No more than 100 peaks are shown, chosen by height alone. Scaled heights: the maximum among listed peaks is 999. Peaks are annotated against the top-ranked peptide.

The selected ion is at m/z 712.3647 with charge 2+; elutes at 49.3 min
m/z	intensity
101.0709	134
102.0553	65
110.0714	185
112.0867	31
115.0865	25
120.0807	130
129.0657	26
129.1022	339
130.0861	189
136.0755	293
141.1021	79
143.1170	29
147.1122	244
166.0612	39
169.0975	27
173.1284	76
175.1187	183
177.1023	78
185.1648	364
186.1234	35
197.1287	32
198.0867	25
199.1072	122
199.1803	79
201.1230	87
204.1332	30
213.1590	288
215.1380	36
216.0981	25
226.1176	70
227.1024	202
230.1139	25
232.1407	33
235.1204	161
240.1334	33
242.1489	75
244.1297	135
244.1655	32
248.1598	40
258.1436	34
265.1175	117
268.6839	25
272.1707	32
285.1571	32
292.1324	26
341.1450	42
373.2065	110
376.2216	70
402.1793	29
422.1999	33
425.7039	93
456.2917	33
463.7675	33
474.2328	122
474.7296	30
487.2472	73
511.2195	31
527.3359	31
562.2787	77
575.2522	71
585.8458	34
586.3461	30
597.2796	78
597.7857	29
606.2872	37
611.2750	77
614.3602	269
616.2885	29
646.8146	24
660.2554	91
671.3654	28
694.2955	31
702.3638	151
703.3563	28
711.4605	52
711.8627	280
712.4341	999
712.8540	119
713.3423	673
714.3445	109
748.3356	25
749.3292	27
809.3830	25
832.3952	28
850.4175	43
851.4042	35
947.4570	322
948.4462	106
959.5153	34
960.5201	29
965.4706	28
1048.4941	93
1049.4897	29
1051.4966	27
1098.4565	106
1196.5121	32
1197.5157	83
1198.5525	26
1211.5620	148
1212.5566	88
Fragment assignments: 102.0553 Imm-E, 110.0714 Imm-H, 129.1022 y1-H2O, 130.0861 y1-NH3, 136.0755 Imm-Y, 147.1122 y1, 185.1648 a2, 213.1590 b2, 258.1436 y2-H2O, 341.1450 int. PEN, 373.2065 y3, 376.2216 b3, 425.7039 y7(2+), 474.2328 y8(2+), 487.2472 y4, 575.2522 int. PHPEN, 597.2796 y10-H2O(2+), 597.7857 y10-H2O(2+) iso1, 606.2872 y10(2+), 616.2885 y5, 646.8146 y11-H2O(2+), 703.3563 prec-H2O(2+), 832.3952 y7-H2O, 947.4570 y8, 1048.4941 y9, 1049.4897 y9 iso1, 1211.5620 y10, 1212.5566 y10 iso1
Candidates:
1. LVYTPHPENPEK - 0.99
Mods: none
Formula: C65H98N16O20
Theoretical neutral mass: 1422.7143 Da
Intensity explained: 36%
Cleavages seen: 8 of 11
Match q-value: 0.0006
Protein match: PRELI domain containing protein 3A (Prelid3a, Q8VE85)
Species: Mus musculus
Measured neutral mass: 1422.715 Da

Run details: Sample species: Mus musculus. The sample: genotype: wild type. Digest: trypsin. Mass spectrometer Q Exactive Plus, fragmentation HCD.